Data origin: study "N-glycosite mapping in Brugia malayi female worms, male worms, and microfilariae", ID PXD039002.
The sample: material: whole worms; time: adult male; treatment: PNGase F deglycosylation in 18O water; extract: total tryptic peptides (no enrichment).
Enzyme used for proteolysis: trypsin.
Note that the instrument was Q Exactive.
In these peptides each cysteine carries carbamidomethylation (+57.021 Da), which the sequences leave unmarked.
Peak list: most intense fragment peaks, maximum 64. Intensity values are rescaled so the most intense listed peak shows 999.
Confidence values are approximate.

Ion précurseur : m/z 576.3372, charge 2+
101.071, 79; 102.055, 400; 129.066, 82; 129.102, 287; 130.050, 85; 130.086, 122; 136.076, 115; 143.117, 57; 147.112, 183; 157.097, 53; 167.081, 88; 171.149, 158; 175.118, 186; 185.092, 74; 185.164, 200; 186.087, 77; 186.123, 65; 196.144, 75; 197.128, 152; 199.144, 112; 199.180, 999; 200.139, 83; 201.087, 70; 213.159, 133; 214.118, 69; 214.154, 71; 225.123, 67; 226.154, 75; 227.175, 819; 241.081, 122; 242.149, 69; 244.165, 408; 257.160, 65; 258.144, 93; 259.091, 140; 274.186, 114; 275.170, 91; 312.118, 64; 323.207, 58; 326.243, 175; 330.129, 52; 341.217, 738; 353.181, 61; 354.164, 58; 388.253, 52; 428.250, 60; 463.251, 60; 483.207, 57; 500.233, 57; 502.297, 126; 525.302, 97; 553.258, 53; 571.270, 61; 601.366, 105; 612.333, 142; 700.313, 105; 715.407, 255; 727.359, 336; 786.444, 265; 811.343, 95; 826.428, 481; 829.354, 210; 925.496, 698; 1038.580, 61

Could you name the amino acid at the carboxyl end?
Lysine, K.

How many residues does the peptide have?
It contains 11 residues.

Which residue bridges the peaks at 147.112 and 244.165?
The peaks are 97.053 apart, matching proline (P) with residue mass 97.053.

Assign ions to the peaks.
[(147.11, "y1 +K"), (244.17, "y2 +P"), (341.22, "y3 +P"), (428.25, "y4 +S"), (525.30, "y5 +P"), (612.33, "y6 +S"), (727.36, "y7 +D"), (826.43, "y8 +V"), (925.50, "y9 +V"), (463.25, "y9++"), (1038.58, "y10 +L"), (227.18, "b2 +LL"), (326.24, "b3 +V"), (129.10, "y1-H2O"), (130.09, "y1-NH3"), (226.15, "y2-H2O"), (323.21, "y3-H2O"), (199.18, "a2"), (157.10, "internal SP-CO"), (167.08, "internal SP-H2O"), (171.15, "internal VV-CO"), (185.09, "internal SP"), (185.16, "internal LV-CO"), (199.14, "internal VV"), (213.16, "internal LV")]

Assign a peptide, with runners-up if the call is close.
LLVVDSPSPPK
Conf.: 99%

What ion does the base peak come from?
For m/z 199.180, the assignment is a2: the first 2 residues (LL), charge 1+, minus CO.

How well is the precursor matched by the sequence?
By calculation the m/z is 576.3372, which means an error of +0.1 ppm.